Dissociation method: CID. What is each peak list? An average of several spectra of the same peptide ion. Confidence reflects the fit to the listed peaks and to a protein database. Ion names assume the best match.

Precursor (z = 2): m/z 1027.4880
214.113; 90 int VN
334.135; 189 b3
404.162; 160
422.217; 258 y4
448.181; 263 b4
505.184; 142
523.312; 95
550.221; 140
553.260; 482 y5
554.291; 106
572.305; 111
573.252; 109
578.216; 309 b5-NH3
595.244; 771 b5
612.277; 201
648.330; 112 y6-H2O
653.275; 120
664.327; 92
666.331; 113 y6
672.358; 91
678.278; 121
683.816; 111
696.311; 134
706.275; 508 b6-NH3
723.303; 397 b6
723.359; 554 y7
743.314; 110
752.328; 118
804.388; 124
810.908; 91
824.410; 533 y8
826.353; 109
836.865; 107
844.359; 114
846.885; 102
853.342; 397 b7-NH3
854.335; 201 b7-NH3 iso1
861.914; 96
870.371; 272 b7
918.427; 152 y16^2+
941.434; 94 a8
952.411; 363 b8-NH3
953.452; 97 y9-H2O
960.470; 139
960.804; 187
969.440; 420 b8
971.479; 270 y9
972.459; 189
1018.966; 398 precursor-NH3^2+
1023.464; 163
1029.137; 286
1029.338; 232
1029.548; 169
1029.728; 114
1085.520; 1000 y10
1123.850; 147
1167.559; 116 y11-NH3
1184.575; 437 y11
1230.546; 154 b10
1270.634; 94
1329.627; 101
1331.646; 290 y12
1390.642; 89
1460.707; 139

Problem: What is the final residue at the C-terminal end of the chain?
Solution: Lysine, i.e. K.

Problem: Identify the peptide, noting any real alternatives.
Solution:
1. AFDNFQFVNFTGIMSTSK, 99%

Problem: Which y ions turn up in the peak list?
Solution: y4, y5, y6, y7, y8, y9, y10, y11, y12 and y16.

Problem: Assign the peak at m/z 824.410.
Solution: m/z 824.410 = y8; the last 8 residues (TGIMSTSK), charge 1+.

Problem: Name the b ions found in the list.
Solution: b3, b4, b5, b6, b7, b8 and b10.

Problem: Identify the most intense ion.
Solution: Peak at m/z 1085.520, assigned y10: the last 10 residues (NFTGIMSTSK), charge 1+.